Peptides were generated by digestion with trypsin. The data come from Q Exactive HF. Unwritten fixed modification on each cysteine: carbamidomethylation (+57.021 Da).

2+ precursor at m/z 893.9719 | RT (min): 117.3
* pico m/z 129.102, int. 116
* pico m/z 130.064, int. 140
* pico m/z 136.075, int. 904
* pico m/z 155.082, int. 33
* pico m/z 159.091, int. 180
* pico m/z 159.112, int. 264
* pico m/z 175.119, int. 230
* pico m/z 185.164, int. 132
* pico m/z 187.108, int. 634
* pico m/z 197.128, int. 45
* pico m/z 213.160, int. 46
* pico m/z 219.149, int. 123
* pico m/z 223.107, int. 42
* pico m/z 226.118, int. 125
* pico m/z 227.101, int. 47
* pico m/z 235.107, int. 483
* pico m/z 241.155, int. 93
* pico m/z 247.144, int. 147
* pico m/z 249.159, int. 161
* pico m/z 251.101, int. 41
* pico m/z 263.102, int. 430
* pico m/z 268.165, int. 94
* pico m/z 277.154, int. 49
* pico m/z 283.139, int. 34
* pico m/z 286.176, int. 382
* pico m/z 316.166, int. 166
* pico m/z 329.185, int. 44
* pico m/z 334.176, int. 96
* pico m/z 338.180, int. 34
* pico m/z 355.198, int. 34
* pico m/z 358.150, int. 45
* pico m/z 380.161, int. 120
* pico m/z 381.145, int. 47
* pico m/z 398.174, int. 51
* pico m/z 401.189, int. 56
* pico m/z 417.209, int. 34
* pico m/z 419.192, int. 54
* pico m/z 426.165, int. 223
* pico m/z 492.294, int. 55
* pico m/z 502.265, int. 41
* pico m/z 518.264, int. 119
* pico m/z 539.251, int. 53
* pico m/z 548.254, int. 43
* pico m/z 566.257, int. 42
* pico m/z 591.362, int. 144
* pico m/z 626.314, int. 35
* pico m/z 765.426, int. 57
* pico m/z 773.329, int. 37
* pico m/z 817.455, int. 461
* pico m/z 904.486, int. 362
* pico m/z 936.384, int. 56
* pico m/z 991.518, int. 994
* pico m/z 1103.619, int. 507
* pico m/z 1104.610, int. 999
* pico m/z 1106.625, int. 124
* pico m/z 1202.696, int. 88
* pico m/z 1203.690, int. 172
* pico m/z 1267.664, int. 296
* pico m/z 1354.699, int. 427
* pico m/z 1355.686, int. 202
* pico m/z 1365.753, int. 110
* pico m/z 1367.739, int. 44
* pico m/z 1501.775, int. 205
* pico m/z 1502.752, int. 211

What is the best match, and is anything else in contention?
SVVFSYISSPEVGFLR
Estimated confidence: 99%

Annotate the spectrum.
136.075 imm(Y)
159.112 a2
175.119 y1
187.108 b2
219.149 int(VF-CO)
223.107 int(SY-CO)
227.101 int(PE)
235.107 int(FS)
247.144 int(VF)
249.159 int(YI-CO)
251.101 int(SY)
268.165 b3-H2O
277.154 int(YI)
286.176 b3
316.166 int(VFS-H2O)
334.176 int(VFS)
380.161 int(FSY-H2O)
398.174 int(FSY)
492.294 y4
502.265 b5-H2O
591.362 y5
817.455 y7
904.486 y8
991.518 y9
1104.610 y10
1267.664 y11
1354.699 y12
1501.775 y13

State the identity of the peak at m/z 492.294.
m/z 492.294 represents y4, namely the last 4 residues (GFLR), charge 1+.